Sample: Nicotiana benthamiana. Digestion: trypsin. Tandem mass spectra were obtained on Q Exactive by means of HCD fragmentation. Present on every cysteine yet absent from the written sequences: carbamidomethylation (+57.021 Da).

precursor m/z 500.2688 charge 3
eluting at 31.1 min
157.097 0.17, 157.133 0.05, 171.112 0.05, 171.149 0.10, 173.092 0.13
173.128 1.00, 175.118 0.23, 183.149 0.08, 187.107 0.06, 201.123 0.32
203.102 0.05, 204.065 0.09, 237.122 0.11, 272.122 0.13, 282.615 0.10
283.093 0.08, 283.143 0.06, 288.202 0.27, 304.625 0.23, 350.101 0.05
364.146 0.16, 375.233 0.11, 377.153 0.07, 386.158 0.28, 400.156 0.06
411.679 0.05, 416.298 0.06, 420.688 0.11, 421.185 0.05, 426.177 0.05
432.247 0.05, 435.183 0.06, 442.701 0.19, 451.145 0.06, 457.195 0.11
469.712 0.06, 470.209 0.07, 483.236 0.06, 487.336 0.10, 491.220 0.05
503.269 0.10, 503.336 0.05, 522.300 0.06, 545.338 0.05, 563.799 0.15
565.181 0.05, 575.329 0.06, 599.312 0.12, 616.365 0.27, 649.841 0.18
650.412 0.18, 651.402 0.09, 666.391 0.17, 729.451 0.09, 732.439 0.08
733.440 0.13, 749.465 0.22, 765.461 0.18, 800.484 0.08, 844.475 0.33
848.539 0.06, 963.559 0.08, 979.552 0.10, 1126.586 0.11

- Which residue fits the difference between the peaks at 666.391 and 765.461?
  The interval measures 99.070 and matches valine (V), residue mass 99.068.

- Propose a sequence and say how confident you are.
  TVTAM[+15.9949]DVVYSLKR
Reliability: 99%
Also possible: -

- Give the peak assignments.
  175.118	y1
416.298	y3
666.391	y5
765.461	y6
979.552	y8
1126.586	y9
563.799	y9^2+
599.312	y10^2+
649.841	y11^2+
201.123	b2
173.128	a2

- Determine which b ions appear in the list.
  b2.

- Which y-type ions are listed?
  y1, y3, y5, y6, y8, y9, y10 and y11.

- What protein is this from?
  Histone H4 (LOC104241110, A0A1U7XTQ5, Nicotiana sylvestris), residues 81 to 93.

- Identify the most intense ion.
  mz=173.128; ion=a2; description=the first 2 residues (TV), charge 1+, minus CO